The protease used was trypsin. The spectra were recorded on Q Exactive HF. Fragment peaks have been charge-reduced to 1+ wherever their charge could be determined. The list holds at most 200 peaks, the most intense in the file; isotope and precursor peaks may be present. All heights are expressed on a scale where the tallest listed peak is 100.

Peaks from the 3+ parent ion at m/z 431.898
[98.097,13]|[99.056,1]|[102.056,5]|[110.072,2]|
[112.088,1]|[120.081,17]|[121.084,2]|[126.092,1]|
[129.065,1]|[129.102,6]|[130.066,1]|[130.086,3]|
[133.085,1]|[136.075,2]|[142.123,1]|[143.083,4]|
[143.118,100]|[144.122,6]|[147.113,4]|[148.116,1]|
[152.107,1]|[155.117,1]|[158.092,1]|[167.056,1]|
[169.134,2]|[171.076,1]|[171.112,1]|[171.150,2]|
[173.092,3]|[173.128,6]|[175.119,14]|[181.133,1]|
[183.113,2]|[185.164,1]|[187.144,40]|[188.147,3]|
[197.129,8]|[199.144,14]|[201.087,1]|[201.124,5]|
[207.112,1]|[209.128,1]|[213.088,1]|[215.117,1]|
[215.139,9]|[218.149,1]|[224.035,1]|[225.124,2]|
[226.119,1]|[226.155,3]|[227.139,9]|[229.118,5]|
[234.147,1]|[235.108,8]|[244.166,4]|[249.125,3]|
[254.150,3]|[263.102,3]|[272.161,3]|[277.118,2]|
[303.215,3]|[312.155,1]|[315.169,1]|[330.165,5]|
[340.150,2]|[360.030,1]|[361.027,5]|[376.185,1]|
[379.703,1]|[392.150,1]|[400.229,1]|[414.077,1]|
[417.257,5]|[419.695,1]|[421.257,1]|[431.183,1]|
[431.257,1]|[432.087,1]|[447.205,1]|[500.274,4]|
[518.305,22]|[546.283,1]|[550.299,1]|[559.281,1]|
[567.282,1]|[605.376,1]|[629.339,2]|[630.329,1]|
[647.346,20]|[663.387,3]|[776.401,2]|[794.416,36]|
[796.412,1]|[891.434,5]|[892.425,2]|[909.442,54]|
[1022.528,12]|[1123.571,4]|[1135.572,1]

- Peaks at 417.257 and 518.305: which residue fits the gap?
  That is a gap of 101.048, so it matches threonine (T) (residue mass 101.048).

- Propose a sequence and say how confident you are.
  [Carbamidomethyl]-LTLDFETNKR
Reliability: 85%

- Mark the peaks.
  y1 +R: 175.119
y2 +K: 303.215
y3 +N: 417.257
y4 +T: 518.305
y6 +FE: 794.416
y7 +D: 909.442
y8 +L: 1022.528
y9 +T: 1123.571
b1 +[Carbamidomethyl]-L: 171.112
b2 +T: 272.161
b4 +LD: 500.274
b5 +F: 647.346
y1-NH3: 158.092
y3-NH3: 400.229
y5-NH3: 630.329
y5-H2O 2+: 315.169
y6-H2O: 776.401
y7-H2O: 891.434
y7-NH3: 892.425
b2-H2O: 254.150
a1: 143.118
a2: 244.166
TL-CO internal: 187.144
TL-H2O internal: 197.129
LD-CO internal: 201.124
TL internal: 215.139
LD internal: 229.118
DF-CO internal: 235.108
FE-CO internal: 249.125
DF internal: 263.102
FE internal: 277.118
TLD-H2O internal: 312.155
TLD internal: 330.165
LDF internal: 376.185
E immonium: 102.056
R-NH3 immonium: 112.088
F immonium: 120.081
F immonium M+1: 121.084
a1 M+1: 144.122
TL-CO internal M+1: 188.147

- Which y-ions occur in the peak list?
  y1, y2, y3, y4, y6, y7, y8 and y9.